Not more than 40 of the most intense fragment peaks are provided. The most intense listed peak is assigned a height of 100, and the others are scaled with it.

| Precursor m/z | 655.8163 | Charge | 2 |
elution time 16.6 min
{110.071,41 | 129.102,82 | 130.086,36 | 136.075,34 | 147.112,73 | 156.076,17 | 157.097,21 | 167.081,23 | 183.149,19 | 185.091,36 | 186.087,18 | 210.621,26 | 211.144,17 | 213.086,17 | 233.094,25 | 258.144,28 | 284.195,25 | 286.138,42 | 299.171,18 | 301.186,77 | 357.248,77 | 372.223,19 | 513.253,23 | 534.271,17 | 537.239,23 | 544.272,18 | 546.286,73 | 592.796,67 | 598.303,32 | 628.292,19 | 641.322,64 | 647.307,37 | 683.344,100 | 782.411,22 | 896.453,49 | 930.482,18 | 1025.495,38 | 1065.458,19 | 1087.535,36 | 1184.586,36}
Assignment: DGLENVHGENVK
Est. probability: 0.99
Lower-ranked matches: none
Molecular formula: C54H87N17O21
Calculated mass: 1309.6262 Da
Share of listed intensity explained: 49%
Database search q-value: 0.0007
From protein: Carboxypeptidase Q (LOC116289924, A0A6P8H8F7)
Location: 103-114
Observed mass: 1309.618 Da
Order not fixed by the main ion series: G2-L3, G8-N10
Assignments: 110.071 [imm H], 129.102 [y1-H2O], 130.086 [y1-NH3], 147.112 [y1], 258.144 [a3], 286.138 [b3], 513.253 [y9(2+)], 546.286 [y5], 598.303 [y11(2+)], 628.292 [b6], 647.307 [precursor-NH3(2+)], 683.344 [y6], 782.411 [y7], 896.453 [y8], 1025.495 [y9], 1065.458 [b10]

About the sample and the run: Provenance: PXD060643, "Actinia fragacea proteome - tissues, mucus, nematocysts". This one is from Actinia fragacea. The digesting enzyme was trypsin. Fragmentation: HCD; instrument: Q Exactive HF.